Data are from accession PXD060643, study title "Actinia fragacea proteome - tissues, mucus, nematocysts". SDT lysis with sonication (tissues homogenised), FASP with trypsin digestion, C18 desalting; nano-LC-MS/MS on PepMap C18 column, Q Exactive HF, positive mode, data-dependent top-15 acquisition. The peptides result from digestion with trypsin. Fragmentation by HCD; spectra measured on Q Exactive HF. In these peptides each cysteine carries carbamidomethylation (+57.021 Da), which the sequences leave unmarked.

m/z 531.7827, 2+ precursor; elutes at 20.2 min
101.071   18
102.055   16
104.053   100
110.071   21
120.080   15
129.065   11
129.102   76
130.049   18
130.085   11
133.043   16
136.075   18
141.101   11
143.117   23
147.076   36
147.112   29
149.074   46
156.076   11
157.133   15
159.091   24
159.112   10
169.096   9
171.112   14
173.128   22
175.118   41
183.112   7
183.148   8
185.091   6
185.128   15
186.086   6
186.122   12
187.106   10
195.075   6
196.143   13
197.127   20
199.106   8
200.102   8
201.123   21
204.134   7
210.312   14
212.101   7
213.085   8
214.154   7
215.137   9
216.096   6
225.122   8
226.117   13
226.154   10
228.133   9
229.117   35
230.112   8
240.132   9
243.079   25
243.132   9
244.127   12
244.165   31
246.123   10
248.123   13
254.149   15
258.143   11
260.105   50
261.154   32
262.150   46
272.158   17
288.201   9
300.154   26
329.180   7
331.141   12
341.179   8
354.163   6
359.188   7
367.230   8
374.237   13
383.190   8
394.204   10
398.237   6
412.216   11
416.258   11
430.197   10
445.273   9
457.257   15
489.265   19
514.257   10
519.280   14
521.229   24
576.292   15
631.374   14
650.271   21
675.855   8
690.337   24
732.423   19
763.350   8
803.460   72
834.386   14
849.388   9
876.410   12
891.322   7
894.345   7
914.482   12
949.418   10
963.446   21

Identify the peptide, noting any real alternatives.
MQATVSAINK, 0.99

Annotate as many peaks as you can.
- imm M, 104.053
- y1-H2O+, 129.102
- y8+, 803.460
- b2+, 260.105
- y2+, 261.154
- y1+, 147.112
- b2-NH3+, 243.079
- y7+, 732.423
- imm Q, 101.071
- internal-ATV, 272.158
- y9-H2O++, 457.257
- internal-ATV-H2O, 254.149
- y6+, 631.374
- y3+, 374.237
- y2-NH3+, 244.127
- y9-NH3+, 914.482
- b3+, 331.141
- y5-NH3++, 258.143
- y1-NH3+, 130.085
- y4+, 445.273
- internal-ATVS, 359.188

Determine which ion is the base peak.
The annotation at m/z 104.053 is imm M, which stands for the immonium ion of methionine.

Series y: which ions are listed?
y1, y2, y3, y4, y6, y7 and y8.